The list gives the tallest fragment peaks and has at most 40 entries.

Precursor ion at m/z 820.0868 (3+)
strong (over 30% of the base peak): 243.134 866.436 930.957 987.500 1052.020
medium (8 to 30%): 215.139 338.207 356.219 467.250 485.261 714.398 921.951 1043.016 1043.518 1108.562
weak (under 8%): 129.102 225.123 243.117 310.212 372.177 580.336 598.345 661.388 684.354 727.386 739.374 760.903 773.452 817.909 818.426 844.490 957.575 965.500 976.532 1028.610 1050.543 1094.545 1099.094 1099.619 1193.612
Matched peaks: 661.388 = y6, 976.532 = y9 +SID, 817.909 = y15++, 866.436 = y16++ +P, 930.957 = y17++ +E, 987.500 = y18++ +L, 1052.020 = y19++ +E, 1108.562 = y20++ +I, 739.374 = y20+++, 243.134 = b2 +EL, 356.219 = b3 +I, 485.261 = b4 +E, 598.345 = b5 +L, 727.386 = b6 +E, 129.102 = y1-H2O, 921.951 = y17-H2O++, 1043.016 = y19-H2O++, 225.123 = b2-H2O, 338.207 = b3-H2O, 467.250 = b4-H2O, 580.336 = b5-H2O, 215.139 = a2, 372.177 = ELE internal, 1043.518 = y19-H2O++ isotope
Proposed peptide: ELIELEPDSVIEDSIDVGKETK
Estimated confidence: good
Intensity explained: 85%; Bonds covered: 8 of 21; Neutral mass: 2457.239 Da; Order not fixed by the main ion series: E1-L2, D8-D13, S14-D16, V17-K22

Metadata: Conditions of this sample: run type: standard. Fragmentation used: HCD. These are synthetic peptides, not a digest.